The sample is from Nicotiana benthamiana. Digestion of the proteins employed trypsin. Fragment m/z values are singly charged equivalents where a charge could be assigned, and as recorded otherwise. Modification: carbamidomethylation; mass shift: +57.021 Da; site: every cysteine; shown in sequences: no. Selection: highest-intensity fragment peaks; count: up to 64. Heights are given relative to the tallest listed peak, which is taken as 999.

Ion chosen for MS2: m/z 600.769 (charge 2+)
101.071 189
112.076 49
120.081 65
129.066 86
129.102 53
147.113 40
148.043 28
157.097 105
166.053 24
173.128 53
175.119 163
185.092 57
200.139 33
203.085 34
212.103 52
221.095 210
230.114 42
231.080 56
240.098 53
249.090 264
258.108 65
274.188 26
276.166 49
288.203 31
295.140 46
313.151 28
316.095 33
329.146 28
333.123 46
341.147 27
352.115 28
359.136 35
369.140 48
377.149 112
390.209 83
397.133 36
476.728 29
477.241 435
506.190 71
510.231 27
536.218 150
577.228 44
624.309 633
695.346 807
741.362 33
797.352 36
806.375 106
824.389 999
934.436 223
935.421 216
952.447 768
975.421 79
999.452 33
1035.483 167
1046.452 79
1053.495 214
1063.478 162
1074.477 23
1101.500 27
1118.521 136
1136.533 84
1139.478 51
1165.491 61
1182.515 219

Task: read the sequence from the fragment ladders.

A neutral mass of 1199.523 Da follows from the precursor at m/z 600.769 with charge 2+.

From the C-terminus, the y series, with water plus one proton (19.018) as its origin:
y1 175.119: +156.101 = R
y2 276.166: +101.047 = T
y3 390.209: +114.043 = N
y4 477.241: +87.032 = S
y5 624.309: +147.068 = F
y6 695.346: +71.037 = A
y7 824.389: +129.043 = E
y8 952.447: +128.058 = Q
y9 1053.495: +101.048 = T
From the final y ion to the full peptide (MH+): 147.04 = M(+15.99)

b series, read from the N-terminus, starting from a proton (1.007):
b2 249.090: +248.083 = a mass that would fit M(+15.99) + T
b3 377.149: +128.059 = Q
b4 506.190: +129.041 = E
b5 577.228: +71.038 = A

Matched to M[Oxidation]TQEAFSNTR, 1199.524 Da calc.

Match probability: 0.99
Peak labels:
101.071	Q immonium
120.081	F immonium
175.119	y1
185.092	b2-CH4SO
212.103	internal TQ-H2O
221.095	a2
230.114	internal TQ
231.080	b2-H2O
240.098	internal QE-H2O
249.090	b2
258.108	internal QE
276.166	y2
313.151	b3-CH4SO
329.146	internal QEA
359.136	b3-H2O
377.149	b3
390.209	y3
476.728	y8++
477.241	y4
506.190	b4
577.228	b5
624.309	y5
695.346	y6
806.375	y7-H2O
824.389	y7
934.436	y8-H2O
935.421	y8-NH3
952.447	y8
1035.483	y9-H2O
1053.495	y9